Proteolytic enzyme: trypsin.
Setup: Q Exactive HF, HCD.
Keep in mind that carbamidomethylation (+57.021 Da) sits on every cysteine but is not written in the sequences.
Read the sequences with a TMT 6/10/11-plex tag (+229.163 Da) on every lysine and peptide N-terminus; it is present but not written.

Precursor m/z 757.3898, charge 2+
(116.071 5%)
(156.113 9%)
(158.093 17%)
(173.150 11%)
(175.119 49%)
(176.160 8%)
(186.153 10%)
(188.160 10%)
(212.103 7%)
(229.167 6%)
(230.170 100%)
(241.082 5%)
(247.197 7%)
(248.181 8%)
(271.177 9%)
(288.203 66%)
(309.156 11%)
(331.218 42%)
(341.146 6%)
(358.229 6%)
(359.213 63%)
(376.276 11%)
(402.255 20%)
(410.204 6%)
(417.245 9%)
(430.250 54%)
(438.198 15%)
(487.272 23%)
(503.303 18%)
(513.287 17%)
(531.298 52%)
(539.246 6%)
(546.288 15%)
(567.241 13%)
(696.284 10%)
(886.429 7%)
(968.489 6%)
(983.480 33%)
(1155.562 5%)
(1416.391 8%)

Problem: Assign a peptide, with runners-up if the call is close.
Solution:
1) EATPPNEEEIR	0.99

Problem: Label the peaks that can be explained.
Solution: y1-17 158.093; y1 175.119; internal-PN 212.103; intact tag 230.170; y2-17 271.177; y2 288.203; internal-PPN 309.156; a1 331.218; internal-PNE 341.146; b1 359.213; a2 402.255; internal-TPPN 410.204; y3 417.245; b2 430.250; internal-PPNE 438.198; a3 503.303; b3-18 513.287; b3 531.298; y4 546.288; internal-PPNEE 567.241; internal-PPNEEE 696.284; y7 886.429; b7 968.489; y8 983.480; y10 1155.562

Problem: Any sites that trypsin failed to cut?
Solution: Count: 0.

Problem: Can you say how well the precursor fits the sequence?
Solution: The deviation from the calculated m/z of 757.3884 is +1.8 ppm.

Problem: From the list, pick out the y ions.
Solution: y1, y2, y3, y4, y7, y8 and y10.

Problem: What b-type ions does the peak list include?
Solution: b1, b2, b3 and b7.